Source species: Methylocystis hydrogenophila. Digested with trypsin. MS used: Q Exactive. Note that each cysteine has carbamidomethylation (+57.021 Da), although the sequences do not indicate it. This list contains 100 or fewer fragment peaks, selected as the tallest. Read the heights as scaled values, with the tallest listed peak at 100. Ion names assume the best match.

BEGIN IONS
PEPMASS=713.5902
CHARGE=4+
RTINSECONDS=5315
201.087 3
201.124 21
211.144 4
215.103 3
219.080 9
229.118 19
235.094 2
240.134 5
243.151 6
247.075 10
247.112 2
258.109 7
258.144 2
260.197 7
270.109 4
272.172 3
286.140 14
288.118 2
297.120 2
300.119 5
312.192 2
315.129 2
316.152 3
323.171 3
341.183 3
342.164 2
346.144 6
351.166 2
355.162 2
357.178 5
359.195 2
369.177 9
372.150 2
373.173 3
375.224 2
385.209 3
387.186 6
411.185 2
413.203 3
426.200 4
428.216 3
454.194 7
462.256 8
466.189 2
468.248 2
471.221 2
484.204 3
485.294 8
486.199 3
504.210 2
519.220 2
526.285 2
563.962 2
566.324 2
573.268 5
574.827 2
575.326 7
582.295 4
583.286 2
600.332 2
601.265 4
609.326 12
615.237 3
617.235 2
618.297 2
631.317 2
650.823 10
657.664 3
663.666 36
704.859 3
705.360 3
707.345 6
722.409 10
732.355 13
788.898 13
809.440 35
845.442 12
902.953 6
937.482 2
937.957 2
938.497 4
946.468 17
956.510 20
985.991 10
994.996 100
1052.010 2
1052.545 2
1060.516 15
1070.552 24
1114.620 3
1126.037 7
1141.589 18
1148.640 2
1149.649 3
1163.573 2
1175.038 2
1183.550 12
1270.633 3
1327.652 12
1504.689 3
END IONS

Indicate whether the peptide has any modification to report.
No, none to report.

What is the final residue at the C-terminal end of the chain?
R (arginine).

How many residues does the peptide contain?
Residue count: 25.

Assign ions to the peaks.
y2 +PR	272.17
y4 +GR	485.29
y4(2+)	243.15
y10	1163.57
y10(2+)	582.30
y11(2+) +H	650.82
y12(2+) +Y	732.36
y13(2+) +L	788.90
y14(2+) +I	845.44
y14(3+)	563.96
y15(2+) +D	902.95
y16(2+) +S	946.47
y16(3+)	631.32
y17(2+) +P	995.00
y17(3+)	663.67
y18(2+) +M	1060.52
y18(3+)	707.35
y19(2+) +M	1126.04
y20(2+) +D	1183.55
b2 +VE	229.12
b3 +G	286.14
b4 +T	387.19
y16-NH3(2+)	937.96
y17-H2O(2+)	985.99
y18-NH3(2+)	1052.01
b4-H2O	369.18
b5-H2O	468.25
a2	201.12
a3	258.14
a4	359.20
int(VD)	215.10
int(DM-CO)	219.08
int(DM)	247.08
int(EGT-H2O)	270.11
int(EGT)	288.12
int(PSD)	300.12
int(TVD)	316.15
int(VDM)	346.14
int(GTVD)	373.17
int(PSDI)	413.20
int(PSDIL)	526.29

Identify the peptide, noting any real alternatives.
VEGTVDMMPSDILYHTYLGEDGRPR (prob. 99%)
Likely also present: VGEANFSLFSDIK, charge 2, m/z 713.86; its peaks: y2 260.20, b4 357.18, y3 375.22, y4 462.26, b5 471.22, y5 609.33, y6 722.41, y7 809.44, y8 956.51, y9 1070.55, y10 1141.59, y11 1270.63, y12 1327.65